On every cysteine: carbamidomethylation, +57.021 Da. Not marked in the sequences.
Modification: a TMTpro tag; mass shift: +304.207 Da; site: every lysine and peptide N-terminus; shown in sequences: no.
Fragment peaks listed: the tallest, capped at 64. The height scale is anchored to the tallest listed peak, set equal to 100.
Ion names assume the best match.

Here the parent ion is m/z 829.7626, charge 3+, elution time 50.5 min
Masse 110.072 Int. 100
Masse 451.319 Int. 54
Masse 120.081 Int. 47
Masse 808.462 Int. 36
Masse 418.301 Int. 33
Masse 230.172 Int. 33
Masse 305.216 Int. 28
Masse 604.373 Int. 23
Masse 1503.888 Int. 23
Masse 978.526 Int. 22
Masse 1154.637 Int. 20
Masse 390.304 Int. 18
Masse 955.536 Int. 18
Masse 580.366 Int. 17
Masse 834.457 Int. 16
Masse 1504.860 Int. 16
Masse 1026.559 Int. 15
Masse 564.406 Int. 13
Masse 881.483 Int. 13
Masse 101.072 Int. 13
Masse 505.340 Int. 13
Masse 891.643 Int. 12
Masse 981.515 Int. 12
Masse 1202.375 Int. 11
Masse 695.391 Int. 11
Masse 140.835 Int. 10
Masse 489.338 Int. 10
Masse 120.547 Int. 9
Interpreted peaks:
ion	m/z
y1	451.319
y2	580.366
y3	695.391
y4	881.483
y5	978.526
b1	418.301
b2	489.338
b3	604.373
b5	808.462
b6	955.536
b7	1026.559
b8	1154.637
a1	390.304
imm Q	101.072
imm H	110.072
imm F	120.081
intact tag	305.216
Proposed peptide: LADFGFAQHMSPWDEK
Confidence: confident, 99%
Elemental formula: C102[13C]14H169N23[15N]4O31S; Calculated monoisotopic mass: 2486.2550 Da; Error: +4.4 ppm; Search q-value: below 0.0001; Protein: Serine/threonine-protein kinase ULK3 (Ulk3, Q3U3Q1); Position in protein: 155-170; Order not shown by the fragments: F4-G5, H9-S11

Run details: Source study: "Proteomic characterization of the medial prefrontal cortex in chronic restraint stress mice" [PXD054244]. organism=Mus musculus. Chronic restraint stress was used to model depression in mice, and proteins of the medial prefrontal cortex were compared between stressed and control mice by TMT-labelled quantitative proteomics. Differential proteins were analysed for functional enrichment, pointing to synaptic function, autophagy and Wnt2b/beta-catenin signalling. Enzyme: trypsin. Data acquired on Orbitrap Fusion Lumos.